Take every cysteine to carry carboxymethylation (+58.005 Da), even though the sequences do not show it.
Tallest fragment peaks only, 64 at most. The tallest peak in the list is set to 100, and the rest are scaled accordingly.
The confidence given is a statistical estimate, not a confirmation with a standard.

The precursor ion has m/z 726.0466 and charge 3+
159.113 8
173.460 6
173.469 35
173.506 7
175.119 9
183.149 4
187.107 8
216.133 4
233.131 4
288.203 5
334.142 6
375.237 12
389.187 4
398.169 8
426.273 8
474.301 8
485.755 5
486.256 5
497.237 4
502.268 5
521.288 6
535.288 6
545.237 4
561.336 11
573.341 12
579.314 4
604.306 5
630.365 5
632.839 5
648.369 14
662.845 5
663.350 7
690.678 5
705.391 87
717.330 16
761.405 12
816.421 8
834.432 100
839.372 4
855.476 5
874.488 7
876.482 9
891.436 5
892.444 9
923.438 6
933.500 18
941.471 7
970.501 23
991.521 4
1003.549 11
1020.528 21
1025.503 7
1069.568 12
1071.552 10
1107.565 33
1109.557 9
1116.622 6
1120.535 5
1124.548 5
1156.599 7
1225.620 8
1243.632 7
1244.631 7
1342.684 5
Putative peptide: KSPIFGPQDVSSVEGSSVSIR (confidence 0.99)
Modifications: none; Mass error: +0.4 ppm; Explained intensity: 67%; Backbone bonds with an ion: 17 of 20
Annotated peaks: 175.119 y1; 288.203 y2; 375.237 y3; 474.301 y4; 561.336 y5; 648.369 y6; 705.391 y7; 834.432 y8; 933.500 y9; 1020.528 y10; 1107.565 y11; 216.133 b2; 426.273 b4; 573.341 b5; 630.365 b6; 855.476 b8; 970.501 b9; 485.755 b9++; 1069.568 b10; 535.288 b10++; 1156.599 b11; 1243.632 b12; 816.421 y8-H2O; 1225.620 b12-H2O; 662.845 b13-H2O++; 892.444 b18-H2O++; 159.113 VS-CO internal; 187.107 VS internal; 398.169 GPQD internal; 486.256 b9++ iso1; 663.350 b13-H2O++ iso1; 1244.631 b12 iso1

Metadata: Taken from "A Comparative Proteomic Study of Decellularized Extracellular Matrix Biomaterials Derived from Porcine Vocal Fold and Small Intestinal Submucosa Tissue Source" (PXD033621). Species of origin: Sus scrofa. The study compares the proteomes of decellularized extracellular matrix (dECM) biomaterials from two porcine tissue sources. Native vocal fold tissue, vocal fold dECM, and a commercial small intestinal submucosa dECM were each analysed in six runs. Vocal fold dECM made by NaCl lysis, nuclease and isopropanol washes, then cryomilling. Lysates run as a single stacking gel band, reduced with DTT, alkylated with iodoacetic acid, trypsin digested. Nano-LC C18 3 h gradient, Orbitrap Fusion, HCD top speed. Recorded for this sample: material: vocal fold; treatment: native (not decellularized). Digestion was done with trypsin. Data were collected on Orbitrap Fusion.